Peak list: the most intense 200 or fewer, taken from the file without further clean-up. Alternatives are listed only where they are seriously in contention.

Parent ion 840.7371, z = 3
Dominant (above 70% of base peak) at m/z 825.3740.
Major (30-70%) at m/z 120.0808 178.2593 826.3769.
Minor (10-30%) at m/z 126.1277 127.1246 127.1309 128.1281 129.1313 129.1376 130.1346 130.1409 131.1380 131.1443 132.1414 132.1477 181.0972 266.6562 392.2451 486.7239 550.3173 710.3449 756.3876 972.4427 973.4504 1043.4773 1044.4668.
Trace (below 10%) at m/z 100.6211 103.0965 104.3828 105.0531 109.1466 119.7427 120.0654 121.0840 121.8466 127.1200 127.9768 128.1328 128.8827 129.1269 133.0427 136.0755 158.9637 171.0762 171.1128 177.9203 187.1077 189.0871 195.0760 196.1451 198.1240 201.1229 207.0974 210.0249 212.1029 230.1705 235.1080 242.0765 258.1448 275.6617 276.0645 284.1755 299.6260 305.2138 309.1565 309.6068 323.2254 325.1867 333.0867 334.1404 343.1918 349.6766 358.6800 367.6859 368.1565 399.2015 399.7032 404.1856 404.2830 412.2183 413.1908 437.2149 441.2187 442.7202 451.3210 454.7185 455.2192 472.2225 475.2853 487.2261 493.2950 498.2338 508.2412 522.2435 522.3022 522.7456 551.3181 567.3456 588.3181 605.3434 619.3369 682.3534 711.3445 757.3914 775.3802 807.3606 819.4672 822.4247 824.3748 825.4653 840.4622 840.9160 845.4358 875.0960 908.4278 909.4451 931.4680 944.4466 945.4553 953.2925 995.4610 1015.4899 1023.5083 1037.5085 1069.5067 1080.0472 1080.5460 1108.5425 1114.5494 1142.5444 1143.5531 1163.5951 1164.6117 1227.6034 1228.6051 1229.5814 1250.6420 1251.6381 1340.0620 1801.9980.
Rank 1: [TMTpro]-STGC[Carbamidomethyl]DFAVSPNLM[Oxidation]PM[Oxidation]QQIST, probability 0.90
PTMs: a TMTpro tag on the N-terminus, carbamidomethylation on C4, oxidation on M13 and oxidation on M15 | Molecular formula: C99[13C]7H171N25[15N]2O37S3 | Mass error: +9.0 ppm | Intensity explained: 65% | Bonds covered: 11 of 19 | From protein: Succinyl-CoA:3-ketoacid coenzyme A transferase 1, mitochondrial (Oxct1, Q9D0K2) | Taxon: Mus musculus
Assignments: 120.07 y1, 120.08 imm F, 121.08 imm F isotope, 126.13 reporter ion, 127.12 reporter ion, 127.12 reporter ion, 127.13 reporter ion, 128.13 reporter ion, 128.13 reporter ion, 129.13 reporter ion, 129.13 reporter ion, 129.14 reporter ion, 130.13 reporter ion, 130.14 reporter ion, 131.14 reporter ion, 131.14 reporter ion, 132.14 reporter ion, 132.15 reporter ion, 133.04 imm C(cam), 171.11 int(AV), 187.11 int(VS), 189.09 y2-H2O, 201.12 int(IS), 207.10 y2, 212.10 int(PN), 258.14 int(AVS), 276.06 int(C[Carbamidomethyl]D), 305.21 cleaved tag, 325.19 int(PNL), 333.09 int(GC[Carbamidomethyl]D), 334.14 int(DFA), 392.25 b1, 412.22 int(SPNL), 472.22 int(PNLM[Oxidation]), 475.29 b2-H2O, 493.30 b2, 550.32 b3, 551.32 b3 isotope, 682.35 a4, 710.34 b4, 711.34 b4 isotope, 756.39 y7-CH4SO, 757.39 y7-CH4SO isotope, 807.36 b5-H2O, 825.37 b5, 826.38 b5 isotope, 944.45 a6, 945.46 a6 isotope, 972.44 b6, 973.45 b6 isotope, 1015.49 a7, 1043.48 b7, 1114.55 a8, 1142.54 b8, 1143.55 b8 isotope, 1227.60 y11-CH4SO, 1228.61 y11-CH4SO isotope, 1229.58 b9

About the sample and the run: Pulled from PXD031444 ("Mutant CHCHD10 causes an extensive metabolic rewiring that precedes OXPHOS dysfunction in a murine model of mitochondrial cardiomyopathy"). Origin (species): Mus musculus. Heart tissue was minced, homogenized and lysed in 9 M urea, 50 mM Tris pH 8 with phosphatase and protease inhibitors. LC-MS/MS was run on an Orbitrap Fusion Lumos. Experimental condition: material: heart. Digestion was done with trypsin. Fragment spectra were generated by HCD and measured on Orbitrap Fusion Lumos.